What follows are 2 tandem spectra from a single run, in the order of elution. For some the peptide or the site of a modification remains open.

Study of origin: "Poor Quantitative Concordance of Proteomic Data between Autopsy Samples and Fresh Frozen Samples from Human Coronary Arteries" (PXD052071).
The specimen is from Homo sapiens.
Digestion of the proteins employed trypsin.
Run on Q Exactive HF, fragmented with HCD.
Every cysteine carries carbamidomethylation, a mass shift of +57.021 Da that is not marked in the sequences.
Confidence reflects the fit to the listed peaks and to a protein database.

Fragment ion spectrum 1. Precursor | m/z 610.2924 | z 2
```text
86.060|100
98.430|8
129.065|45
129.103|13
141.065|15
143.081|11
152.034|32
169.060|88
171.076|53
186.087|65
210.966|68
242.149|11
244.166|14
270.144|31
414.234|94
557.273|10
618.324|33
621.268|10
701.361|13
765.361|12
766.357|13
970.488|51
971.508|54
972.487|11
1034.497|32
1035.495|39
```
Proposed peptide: no confident match

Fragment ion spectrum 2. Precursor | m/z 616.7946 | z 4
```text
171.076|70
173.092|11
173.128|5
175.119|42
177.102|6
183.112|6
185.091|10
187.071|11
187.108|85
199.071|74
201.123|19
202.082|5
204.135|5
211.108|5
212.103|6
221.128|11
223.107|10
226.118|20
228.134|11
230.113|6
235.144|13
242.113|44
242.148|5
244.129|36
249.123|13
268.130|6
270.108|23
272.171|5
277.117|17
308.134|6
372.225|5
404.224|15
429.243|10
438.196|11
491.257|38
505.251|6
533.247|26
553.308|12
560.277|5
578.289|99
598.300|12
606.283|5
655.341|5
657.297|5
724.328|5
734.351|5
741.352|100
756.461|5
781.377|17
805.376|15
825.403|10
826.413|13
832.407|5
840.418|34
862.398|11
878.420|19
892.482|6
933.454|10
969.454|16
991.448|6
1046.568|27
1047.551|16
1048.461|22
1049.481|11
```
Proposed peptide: RKEEEGTTGTASTFEVYSSTQR (confidence 90%)
Protein match: Versican core protein (VCAN, P13611)
Organism: Homo sapiens
Explained peaks:
175.119  y1
404.224  y3
491.257  y4
578.289  y5
741.352  y6
840.418  y7
969.454  y8
560.277  y5-H2O
724.328  y6-NH3
212.103  int. GTA-H2O
230.113  int. GTA